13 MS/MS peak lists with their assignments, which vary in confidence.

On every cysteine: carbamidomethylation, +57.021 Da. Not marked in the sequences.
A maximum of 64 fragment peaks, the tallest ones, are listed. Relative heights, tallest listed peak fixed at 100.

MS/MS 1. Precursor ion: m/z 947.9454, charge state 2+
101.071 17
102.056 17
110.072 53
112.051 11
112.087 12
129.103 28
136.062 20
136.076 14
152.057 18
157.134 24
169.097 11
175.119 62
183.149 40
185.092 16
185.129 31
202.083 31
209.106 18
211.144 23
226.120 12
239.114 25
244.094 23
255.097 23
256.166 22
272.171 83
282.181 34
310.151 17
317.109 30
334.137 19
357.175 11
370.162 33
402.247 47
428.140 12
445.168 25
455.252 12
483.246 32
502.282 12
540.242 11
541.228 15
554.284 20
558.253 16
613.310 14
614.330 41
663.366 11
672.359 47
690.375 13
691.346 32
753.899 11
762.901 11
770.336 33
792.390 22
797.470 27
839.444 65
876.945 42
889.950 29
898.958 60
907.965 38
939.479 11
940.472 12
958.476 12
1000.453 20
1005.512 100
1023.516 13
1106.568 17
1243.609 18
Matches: {"[Acetyl]-TEPIAHTPS[Phospho]PQPDLNR": "strong, 85%"}
Explained peaks: 175.119 = y1, 402.247 = y3, 614.330 = y5, 839.444 = y7, 370.162 = b3, 483.246 = b4, 554.284 = b5, 691.346 = b6, 792.390 = b7, 1005.512 = y9-H3PO4, 1106.568 = y10-H3PO4, 762.901 = y14-H3PO4^2, 255.097 = b2-H2O, 455.252 = a4, 898.958 = prec-H3PO4^2, 282.181 = int. PIA, 310.151 = int. AHT, 101.071 = imm. Q, 102.056 = imm. E, 110.072 = imm. H, 112.087 = imm. R-NH3

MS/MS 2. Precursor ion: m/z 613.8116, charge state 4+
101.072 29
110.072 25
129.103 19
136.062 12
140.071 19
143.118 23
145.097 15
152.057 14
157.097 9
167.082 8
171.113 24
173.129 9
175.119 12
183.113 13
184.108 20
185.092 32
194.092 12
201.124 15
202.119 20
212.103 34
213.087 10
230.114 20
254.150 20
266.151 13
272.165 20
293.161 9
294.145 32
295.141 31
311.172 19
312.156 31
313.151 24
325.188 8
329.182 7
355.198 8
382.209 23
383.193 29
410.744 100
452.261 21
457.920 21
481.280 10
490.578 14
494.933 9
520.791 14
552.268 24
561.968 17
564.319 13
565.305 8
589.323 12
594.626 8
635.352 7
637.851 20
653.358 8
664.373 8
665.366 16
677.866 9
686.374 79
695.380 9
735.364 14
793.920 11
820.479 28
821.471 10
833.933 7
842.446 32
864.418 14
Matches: {"QTVAVTAPSQPPHHT[Phospho]PPRPTPR": "strong, 90%"}
Explained peaks: 175.119 = y1, 820.479 = y7, 410.744 = y7^2, 735.364 = y12^2, 490.578 = y12^3, 594.626 = y15^3, 230.114 = b2, 329.182 = b3, 452.261 = y4-H2O, 520.791 = y9-H3PO4^2, 637.851 = y11-H3PO4^2, 686.374 = y12-H3PO4^2, 793.920 = y14-H3PO4^2, 842.446 = y15-H3PO4^2, 212.103 = b2-H2O, 213.087 = b2-NH3, 311.172 = b3-H2O, 312.156 = b3-NH3, 382.209 = b4-H2O, 383.193 = b4-NH3, 481.280 = b5-H2O, 653.358 = b7-H2O, 101.072 = a1, 202.119 = a2, 589.323 = prec-H3PO4^4, 143.118 = int. VA-CO, 157.097 = int. PS-CO, 167.082 = int. PS-H2O, 171.113 = int. VA, 173.129 = int. TV-CO, 183.113 = int. TV-H2O, 185.092 = int. PS, 201.124 = int. TV, 295.141 = int. PSQ-H2O, 313.151 = int. PSQ, 110.072 = imm. H

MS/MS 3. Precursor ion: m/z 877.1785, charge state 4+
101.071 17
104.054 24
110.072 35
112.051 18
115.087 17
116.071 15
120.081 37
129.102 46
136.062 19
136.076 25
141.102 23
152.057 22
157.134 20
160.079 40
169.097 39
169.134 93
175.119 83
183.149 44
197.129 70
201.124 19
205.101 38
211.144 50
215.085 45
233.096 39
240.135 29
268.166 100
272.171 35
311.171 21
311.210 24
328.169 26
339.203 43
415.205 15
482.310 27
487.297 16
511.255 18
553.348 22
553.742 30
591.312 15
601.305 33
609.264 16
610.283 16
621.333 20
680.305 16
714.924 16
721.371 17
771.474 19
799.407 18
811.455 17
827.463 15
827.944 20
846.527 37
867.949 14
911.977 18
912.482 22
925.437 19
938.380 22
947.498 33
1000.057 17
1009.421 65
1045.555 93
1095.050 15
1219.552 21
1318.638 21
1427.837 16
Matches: {"GDLGHEAEEAPLVPVAAPAAAAEPAASRVS[Phospho]STLDR": "weak, 50%", "GDLGHEAEEAPLVPVAAPAAAAEPAAS[Phospho]RVSSTLDR": "very weak, 30%", "GDLGHEAEEAPLVPVAAPAAAAEPAASRVSS[Phospho]TLDR": "very weak, 5%"}
Localization is not certain.
Explained peaks (top candidate): 175.119 = y1, 591.312 = y5, 925.437 = y18^2, 609.264 = b6, 680.305 = b7, 938.380 = b9, 1009.421 = b10, 553.742 = b11^2, 1219.552 = b12, 610.283 = b12^2, 1318.638 = b13, 621.333 = y12-H3PO4^2, 721.371 = y14-H3PO4^2, 827.944 = y17-H3PO4^2, 911.977 = y19-H3PO4^2, 947.498 = y20-H3PO4^2, 1045.555 = y22-H3PO4^2, 240.135 = int. AAP, 268.166 = int. PVA, 311.171 = int. AAPA, 339.203 = int. PVAA, 511.255 = int. PAAAAE, 110.072 = imm. H, 912.482 = y19-H3PO4^2 isotope

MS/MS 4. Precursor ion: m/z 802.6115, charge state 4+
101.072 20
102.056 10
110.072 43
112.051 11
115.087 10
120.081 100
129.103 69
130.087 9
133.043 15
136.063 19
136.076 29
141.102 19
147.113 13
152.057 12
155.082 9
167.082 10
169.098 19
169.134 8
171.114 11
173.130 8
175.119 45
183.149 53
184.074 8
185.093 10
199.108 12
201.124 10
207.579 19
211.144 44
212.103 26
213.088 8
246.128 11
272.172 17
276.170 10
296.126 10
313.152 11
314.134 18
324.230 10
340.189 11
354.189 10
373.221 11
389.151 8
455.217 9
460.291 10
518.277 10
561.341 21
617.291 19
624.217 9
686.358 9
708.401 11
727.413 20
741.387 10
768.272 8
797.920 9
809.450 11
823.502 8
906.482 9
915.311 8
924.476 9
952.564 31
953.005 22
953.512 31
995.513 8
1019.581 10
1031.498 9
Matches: {"RNT[Phospho]GDSGM[Oxidation]CIDPNVNLDHYPKPTGVPTR": "strong, 85%", "RNTGDS[Phospho]GM[Oxidation]CIDPNVNLDHYPKPTGVPTR": "very weak, 5%"}
Localization is not certain.
Explained peaks (top candidate): 175.119 = y1, 276.170 = y2, 373.221 = y3, 727.413 = y7, 952.564 = y9, 797.920 = y14^2, 953.005 = y17^2, 624.217 = b5, 768.272 = b7, 915.311 = b8, 354.189 = b3-H3PO4, 389.151 = int. CID, 110.072 = imm. H, 133.043 = imm. C(cam), 136.076 = imm. Y, 953.512 = y17^2 isotope

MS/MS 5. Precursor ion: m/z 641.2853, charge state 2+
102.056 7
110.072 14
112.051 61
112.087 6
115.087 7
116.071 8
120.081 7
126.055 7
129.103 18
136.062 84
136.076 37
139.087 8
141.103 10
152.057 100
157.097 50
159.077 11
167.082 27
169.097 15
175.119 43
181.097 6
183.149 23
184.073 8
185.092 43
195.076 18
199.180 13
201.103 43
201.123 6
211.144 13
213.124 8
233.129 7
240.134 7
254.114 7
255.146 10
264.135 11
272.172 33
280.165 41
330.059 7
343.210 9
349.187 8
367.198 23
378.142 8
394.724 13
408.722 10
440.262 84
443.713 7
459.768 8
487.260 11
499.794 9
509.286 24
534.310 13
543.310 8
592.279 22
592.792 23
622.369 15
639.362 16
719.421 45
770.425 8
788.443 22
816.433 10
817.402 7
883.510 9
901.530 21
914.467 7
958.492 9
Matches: {"SPIS[Phospho]PIS[Phospho]PPAR": "strong, 85%", "S[Phospho]PISPIS[Phospho]PPAR": "very weak, 10%"}
Localization is not certain.
Explained peaks (top candidate): 175.119 = y1, 343.210 = y3, 440.262 = y4, 817.402 = y7, 185.092 = b2, 509.286 = y5-H3PO4, 255.146 = y5-H3PO4^2, 622.369 = y6-H3PO4, 719.421 = y7-H3PO4, 443.713 = y8-H3PO4^2, 167.082 = b2-H2O, 280.165 = b3-H2O, 367.198 = b4-H3PO4, 157.097 = a2, 378.142 = int. PIS[Phospho], 112.087 = imm. R-NH3

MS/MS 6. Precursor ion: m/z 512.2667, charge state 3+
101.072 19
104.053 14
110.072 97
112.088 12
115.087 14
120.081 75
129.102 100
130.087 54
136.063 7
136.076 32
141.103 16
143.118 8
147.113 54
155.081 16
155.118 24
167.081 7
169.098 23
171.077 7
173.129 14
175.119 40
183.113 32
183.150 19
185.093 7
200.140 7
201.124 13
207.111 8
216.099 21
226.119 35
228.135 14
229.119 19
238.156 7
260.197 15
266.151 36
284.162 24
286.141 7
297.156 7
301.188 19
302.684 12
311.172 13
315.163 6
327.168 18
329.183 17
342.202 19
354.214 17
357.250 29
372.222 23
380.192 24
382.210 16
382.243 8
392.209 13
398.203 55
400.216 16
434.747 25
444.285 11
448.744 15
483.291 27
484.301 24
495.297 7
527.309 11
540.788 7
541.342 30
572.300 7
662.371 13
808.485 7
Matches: {"RSMS[Phospho]KGPAVPSPLK": "moderate, 65%", "RS[Phospho]MSKGPAVPSPLK": "very weak, 35%"}
Localization is not certain.
Explained peaks (top candidate): 147.113 = y1, 260.197 = y2, 357.250 = y3, 444.285 = y4, 541.342 = y5, 808.485 = y8, 129.102 = y1-H2O, 130.087 = y1-NH3, 572.300 = b5-H3PO4, 315.163 = b6-H3PO4^2, 448.744 = b9-H3PO4^2, 540.788 = b11-H3PO4^2, 104.053 = imm. M, 112.088 = imm. R-NH3

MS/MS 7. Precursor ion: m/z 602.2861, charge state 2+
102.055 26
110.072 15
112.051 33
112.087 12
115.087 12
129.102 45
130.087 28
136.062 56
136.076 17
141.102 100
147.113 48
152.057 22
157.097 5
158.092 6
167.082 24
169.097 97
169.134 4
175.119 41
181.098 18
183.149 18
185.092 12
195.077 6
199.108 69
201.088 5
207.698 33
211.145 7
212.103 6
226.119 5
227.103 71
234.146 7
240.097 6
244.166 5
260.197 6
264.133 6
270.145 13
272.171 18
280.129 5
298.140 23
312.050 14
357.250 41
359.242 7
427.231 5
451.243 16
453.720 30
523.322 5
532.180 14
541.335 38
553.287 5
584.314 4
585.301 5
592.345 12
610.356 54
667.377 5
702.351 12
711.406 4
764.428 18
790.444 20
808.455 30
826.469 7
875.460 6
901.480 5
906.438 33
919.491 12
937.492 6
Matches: {"APEPTS[Phospho]PSPIK": "strong, 95%"}
Explained peaks: 147.113 = y1, 260.197 = y2, 357.250 = y3, 541.335 = y5, 906.438 = y8, 453.720 = y8^2, 169.097 = b2, 298.140 = b3, 129.102 = y1-H2O, 130.087 = y1-NH3, 523.322 = y5-H2O, 610.356 = y6-H3PO4, 711.406 = y7-H3PO4, 808.455 = y8-H3PO4, 937.492 = y9-H3PO4, 280.129 = b3-H2O, 141.102 = a2, 270.145 = a3, 157.097 = int. PS-CO, 167.082 = int. PS-H2O, 181.098 = int. PT-H2O, 183.149 = int. PI-CO, 185.092 = int. PS, 199.108 = int. PT, 211.145 = int. PI, 227.103 = int. PE, 102.055 = imm. E

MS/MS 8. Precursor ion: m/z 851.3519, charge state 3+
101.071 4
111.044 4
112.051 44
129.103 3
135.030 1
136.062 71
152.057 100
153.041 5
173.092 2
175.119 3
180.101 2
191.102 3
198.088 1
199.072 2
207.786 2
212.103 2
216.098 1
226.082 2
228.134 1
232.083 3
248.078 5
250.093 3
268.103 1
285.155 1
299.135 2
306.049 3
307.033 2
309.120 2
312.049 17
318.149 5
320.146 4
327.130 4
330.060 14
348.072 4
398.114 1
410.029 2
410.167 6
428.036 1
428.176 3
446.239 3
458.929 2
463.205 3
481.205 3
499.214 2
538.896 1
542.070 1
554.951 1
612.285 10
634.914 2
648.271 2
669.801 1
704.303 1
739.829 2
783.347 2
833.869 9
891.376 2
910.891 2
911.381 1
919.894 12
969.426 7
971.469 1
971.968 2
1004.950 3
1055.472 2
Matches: {"ESQTAVGDTSAS[Phospho]DSESSSGSRPSSR": "strong, 95%"}
Explained peaks: 175.119 = y1, 446.239 = y4, 612.285 = y12^2, 669.801 = y13^2, 704.303 = y14-H3PO4^2, 739.829 = y15-H3PO4^2, 783.347 = y16-H3PO4^2, 833.869 = y17-H3PO4^2, 891.376 = y18-H3PO4^2, 919.894 = y19-H3PO4^2, 969.426 = y20-H3PO4^2, 1004.950 = y21-H3PO4^2, 1055.472 = y22-H3PO4^2, 199.072 = b2-H2O, 327.130 = b3-H2O, 428.176 = b4-H2O, 499.214 = b5-H2O, 101.071 = imm. Q

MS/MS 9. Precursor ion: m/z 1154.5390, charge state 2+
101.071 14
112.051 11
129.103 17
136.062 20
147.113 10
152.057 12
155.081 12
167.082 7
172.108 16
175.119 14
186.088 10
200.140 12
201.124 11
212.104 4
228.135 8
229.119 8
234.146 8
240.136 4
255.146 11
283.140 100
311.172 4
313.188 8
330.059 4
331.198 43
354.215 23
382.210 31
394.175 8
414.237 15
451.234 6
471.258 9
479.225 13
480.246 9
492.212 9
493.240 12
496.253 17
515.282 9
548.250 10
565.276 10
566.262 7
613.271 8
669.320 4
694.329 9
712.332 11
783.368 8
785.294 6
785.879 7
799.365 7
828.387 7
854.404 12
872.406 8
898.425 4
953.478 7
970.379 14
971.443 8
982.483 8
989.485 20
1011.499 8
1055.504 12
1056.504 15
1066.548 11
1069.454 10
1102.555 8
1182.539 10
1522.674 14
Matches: {"VEPGQVNSESVIVANGDTT[Phospho]PSK": "strong, 85%"}
Explained peaks: 147.113 = y1, 234.146 = y2, 331.198 = y3, 613.271 = y5, 785.294 = y7, 970.379 = y9, 1069.454 = y10, 1182.539 = y11, 229.119 = b2, 129.103 = y1-H2O, 313.188 = y3-H2O, 414.237 = y4-H3PO4, 515.282 = y5-H3PO4, 872.406 = y9-H3PO4, 493.240 = b5-H2O, 201.124 = a2, 283.140 = int. PGQ, 382.210 = int. PGQV, 496.253 = int. PGQVN, 101.071 = imm. Q

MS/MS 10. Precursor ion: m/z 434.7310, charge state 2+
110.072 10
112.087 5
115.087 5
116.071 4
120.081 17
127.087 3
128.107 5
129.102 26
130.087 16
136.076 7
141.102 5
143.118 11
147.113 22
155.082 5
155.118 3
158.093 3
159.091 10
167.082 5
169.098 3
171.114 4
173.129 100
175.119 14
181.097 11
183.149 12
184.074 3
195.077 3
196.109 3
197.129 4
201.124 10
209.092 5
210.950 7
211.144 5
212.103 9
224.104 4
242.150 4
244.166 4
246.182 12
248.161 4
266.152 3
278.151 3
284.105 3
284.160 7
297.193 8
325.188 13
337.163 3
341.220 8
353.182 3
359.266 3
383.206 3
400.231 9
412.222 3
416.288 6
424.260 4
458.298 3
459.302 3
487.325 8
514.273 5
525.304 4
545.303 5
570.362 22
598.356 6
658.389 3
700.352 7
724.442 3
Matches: {"SLT[Phospho]AGLVK": "very strong, 98%"}
Explained peaks: 147.113 = y1, 246.182 = y2, 359.266 = y3, 416.288 = y4, 487.325 = y5, 244.166 = y5^2, 201.124 = b2, 129.102 = y1-H2O, 130.087 = y1-NH3, 570.362 = y6-H3PO4, 284.160 = b3-H3PO4, 412.222 = b5-H3PO4, 525.304 = b6-H3PO4, 173.129 = a2, 143.118 = int. GL-CO, 171.114 = int. GL, 242.150 = int. AGL, 341.220 = int. AGLV

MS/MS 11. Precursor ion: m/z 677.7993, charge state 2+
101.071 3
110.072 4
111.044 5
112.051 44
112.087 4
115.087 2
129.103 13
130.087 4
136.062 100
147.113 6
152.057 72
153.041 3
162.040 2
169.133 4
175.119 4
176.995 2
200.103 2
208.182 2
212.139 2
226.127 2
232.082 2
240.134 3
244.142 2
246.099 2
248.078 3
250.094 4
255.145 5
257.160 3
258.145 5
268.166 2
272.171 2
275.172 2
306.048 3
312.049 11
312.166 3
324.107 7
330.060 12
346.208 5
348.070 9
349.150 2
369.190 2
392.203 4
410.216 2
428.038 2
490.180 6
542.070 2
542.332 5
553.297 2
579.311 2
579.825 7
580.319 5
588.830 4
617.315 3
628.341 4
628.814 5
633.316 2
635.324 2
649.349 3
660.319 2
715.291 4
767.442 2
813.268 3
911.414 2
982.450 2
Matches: {"RS[Phospho]PS[Phospho]PQPVAQK": "strong, 90%"}
Explained peaks: 147.113 = y1, 275.172 = y2, 346.208 = y3, 542.332 = y5, 767.442 = y7, 324.107 = b2, 813.268 = b6, 129.103 = y1-H2O, 130.087 = y1-NH3, 257.160 = y2-H2O, 258.145 = y2-NH3, 226.127 = b2-H3PO4, 490.180 = b4-H3PO4, 715.291 = b6-H3PO4, 911.414 = b8-H3PO4, 982.450 = b9-H3PO4, 628.814 = prec-H3PO4^2, 101.071 = imm. Q, 112.087 = imm. R-NH3

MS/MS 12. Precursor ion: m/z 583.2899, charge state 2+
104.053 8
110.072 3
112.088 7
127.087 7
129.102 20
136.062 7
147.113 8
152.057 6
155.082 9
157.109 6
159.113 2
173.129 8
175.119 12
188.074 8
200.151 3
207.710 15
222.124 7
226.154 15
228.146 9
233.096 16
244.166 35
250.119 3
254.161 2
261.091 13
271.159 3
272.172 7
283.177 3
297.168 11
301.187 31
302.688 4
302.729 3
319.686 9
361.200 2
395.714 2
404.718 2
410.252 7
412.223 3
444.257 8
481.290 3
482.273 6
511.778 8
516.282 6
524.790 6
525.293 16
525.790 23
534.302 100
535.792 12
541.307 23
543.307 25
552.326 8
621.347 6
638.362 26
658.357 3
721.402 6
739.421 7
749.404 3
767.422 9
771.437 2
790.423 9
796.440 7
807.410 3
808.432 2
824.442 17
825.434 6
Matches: {"RAS[Phospho]LAASQGPK": "very strong, 99%"}
Explained peaks: 147.113 = y1, 244.166 = y2, 301.187 = y3, 516.282 = y5, 658.357 = y7, 771.437 = y8, 228.146 = b2, 129.102 = y1-H2O, 226.154 = y2-H2O, 283.177 = y3-H2O, 412.223 = y4-NH3, 297.168 = b3-H3PO4, 410.252 = b4-H3PO4, 481.290 = b5-H3PO4, 552.326 = b6-H3PO4, 767.422 = b8-H3PO4, 824.442 = b9-H3PO4, 200.151 = a2, 534.302 = prec-H3PO4^2, 112.088 = imm. R-NH3

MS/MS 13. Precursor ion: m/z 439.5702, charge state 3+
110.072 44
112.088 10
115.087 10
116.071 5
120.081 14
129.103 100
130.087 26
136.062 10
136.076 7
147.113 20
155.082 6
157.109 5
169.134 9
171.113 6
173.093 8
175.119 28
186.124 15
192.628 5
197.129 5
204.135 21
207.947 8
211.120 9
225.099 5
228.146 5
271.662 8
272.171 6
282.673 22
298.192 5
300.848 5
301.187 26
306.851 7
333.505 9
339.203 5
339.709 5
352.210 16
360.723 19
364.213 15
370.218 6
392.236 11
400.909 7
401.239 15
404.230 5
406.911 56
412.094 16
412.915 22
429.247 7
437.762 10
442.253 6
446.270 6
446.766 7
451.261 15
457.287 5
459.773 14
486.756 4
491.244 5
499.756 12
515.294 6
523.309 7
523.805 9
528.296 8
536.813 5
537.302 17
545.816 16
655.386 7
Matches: {"RARPRT[Phospho]PTPGK": "moderate, 80%", "RARPRTPT[Phospho]PGK": "very weak, 20%"}
Localization is not certain.
Explained peaks (top candidate): 147.113 = y1, 204.135 = y2, 301.187 = y3, 228.146 = b2, 192.628 = b3^2, 129.103 = y1-H2O, 130.087 = y1-NH3, 186.124 = y2-H2O, 211.120 = b2-NH3, 360.723 = b6-H3PO4^2, 459.773 = b8-H3PO4^2, 499.756 = b8-H2O^2, 536.813 = b10-H3PO4^2, 406.911 = prec-H3PO4^3, 112.088 = imm. R-NH3

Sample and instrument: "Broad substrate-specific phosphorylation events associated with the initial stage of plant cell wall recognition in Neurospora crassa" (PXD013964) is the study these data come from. In terms of species, the sample is from Neurospora crassa. The proteins had been digested by trypsin. Tandem mass spectra were obtained on Q Exactive.